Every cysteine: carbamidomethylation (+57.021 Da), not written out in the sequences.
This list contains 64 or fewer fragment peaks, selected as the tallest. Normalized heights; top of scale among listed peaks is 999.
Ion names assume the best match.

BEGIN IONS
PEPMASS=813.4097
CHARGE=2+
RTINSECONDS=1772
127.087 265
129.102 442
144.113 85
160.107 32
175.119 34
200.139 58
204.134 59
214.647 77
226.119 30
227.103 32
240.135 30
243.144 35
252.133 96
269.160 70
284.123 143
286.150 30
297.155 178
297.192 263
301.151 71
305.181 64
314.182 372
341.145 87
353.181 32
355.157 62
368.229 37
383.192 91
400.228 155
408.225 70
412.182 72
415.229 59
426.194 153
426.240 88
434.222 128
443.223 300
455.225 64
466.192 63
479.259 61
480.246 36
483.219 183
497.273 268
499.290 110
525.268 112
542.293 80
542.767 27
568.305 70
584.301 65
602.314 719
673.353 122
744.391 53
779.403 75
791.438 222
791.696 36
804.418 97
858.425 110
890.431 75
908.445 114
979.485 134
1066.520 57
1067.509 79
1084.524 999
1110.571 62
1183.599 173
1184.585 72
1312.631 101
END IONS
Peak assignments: 200.139 -> int AK; 227.103 -> int PE; 240.135 -> int AAP; 243.144 -> int AK[Carbamyl]; 297.155 -> b3-NH3; 297.192 -> int PAK; 301.151 -> int K[Carbamyl]E; 314.182 -> b3; 341.145 -> int PEN; 368.229 -> int APAK; 412.182 -> int PENA; 415.229 -> a4; 426.194 -> b4-NH3; 434.222 -> y4; 443.223 -> b4; 483.219 -> int PENAA; 497.273 -> int K[Carbamyl]EVP; 525.268 -> b5-NH3; 542.293 -> b5; 542.767 -> y11^2; 584.301 -> y6-H2O; 602.314 -> y6; 673.353 -> y7; 744.391 -> y8; 804.418 -> parent-H2O^2; 858.425 -> y9; 1066.520 -> y11-H2O; 1067.509 -> y11-NH3; 1084.524 -> y11; 1183.599 -> y12; 1312.631 -> y13
ID: AAK[Carbamyl]EVPENAAPAKEAS
Certainty: fairly high
Could also be: none close
PTMs: carbamylation on K3
Monoisotopic mass: 1624.8057 Da
Error: -0.5 ppm
Share of listed intensity explained: 62%
Observed mass: 1624.805 Da

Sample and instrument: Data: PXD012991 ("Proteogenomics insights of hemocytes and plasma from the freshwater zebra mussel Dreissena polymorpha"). Material from Dreissena polymorpha was analysed. Proteins run briefly into SDS-PAGE, excised as a single band, trypsin digested; peptides analysed by LC-MS/MS on a Q Exactive HF. Cleavage enzyme: trypsin.